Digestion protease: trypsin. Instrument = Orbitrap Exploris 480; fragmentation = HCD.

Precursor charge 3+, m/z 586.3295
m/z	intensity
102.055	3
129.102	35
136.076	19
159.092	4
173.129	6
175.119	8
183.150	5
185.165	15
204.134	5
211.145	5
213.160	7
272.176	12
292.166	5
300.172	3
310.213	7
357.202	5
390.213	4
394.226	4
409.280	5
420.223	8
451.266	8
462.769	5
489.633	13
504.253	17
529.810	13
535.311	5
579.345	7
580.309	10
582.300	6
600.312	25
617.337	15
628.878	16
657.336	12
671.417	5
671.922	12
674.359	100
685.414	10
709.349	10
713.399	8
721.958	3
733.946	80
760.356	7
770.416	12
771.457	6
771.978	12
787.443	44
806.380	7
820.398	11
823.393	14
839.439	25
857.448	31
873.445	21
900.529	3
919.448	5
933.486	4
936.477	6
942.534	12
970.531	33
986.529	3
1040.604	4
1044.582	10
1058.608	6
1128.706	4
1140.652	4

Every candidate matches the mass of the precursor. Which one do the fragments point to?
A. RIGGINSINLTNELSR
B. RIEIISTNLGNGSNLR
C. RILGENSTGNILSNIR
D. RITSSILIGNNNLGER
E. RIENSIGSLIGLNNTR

Candidate E.

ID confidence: 0.99
Labelled peaks:
175.119	y1
390.213	y3
504.253	y4
617.337	y5
674.359	y6
787.443	y7
394.226	y7++
900.529	y8
1044.582	y10
600.312	b5
713.399	b6
357.202	b6++
770.416	b7
857.448	b8
970.531	b9
657.336	y6-NH3
582.300	b5-H2O
839.439	b8-H2O
420.223	b8-H2O++
942.534	a9
102.055	imm(E)